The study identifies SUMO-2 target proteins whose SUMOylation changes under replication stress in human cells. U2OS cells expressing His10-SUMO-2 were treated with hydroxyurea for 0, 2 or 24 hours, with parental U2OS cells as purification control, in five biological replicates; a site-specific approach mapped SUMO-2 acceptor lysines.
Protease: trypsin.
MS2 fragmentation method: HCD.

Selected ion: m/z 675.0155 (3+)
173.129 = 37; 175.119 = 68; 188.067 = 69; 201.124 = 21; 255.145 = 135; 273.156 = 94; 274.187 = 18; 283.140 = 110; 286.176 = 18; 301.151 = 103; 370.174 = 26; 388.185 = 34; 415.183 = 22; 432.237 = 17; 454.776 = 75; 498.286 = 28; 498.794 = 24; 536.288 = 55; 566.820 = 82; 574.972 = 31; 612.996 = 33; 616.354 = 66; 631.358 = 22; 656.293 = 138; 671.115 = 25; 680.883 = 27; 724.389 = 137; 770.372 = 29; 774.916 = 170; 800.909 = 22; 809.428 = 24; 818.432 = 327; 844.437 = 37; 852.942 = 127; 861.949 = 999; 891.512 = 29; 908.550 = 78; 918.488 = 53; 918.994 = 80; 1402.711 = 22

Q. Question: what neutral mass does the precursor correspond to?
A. Computed: 2022.025 Da. Method: (m/z − 1.00728) × 3.

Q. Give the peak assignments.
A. 173.13 int SI-CO; 175.12 y1; 188.07 b2; 201.12 int SI; 273.16 a3; 283.14 b3-H2O; 301.15 b3; 370.17 b4-H2O; 388.19 b4; 454.78 y8^2; 498.29 y9^2; 566.82 y10^2; 574.97 y16^3; 616.35 y11^2; 680.88 y12^2; 724.39 y13^2; 774.92 y14^2; 809.43 y15-H2O^2; 818.43 y15^2; 852.94 y16-H2O^2; 861.95 y16^2; 891.51 y8-NH3; 908.55 y8; 918.49 y17^2; 918.99 y17^2 M+1

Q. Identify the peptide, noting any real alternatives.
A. (carb)-GSISSTSEVHSPPNVGLRR (confidence 99%)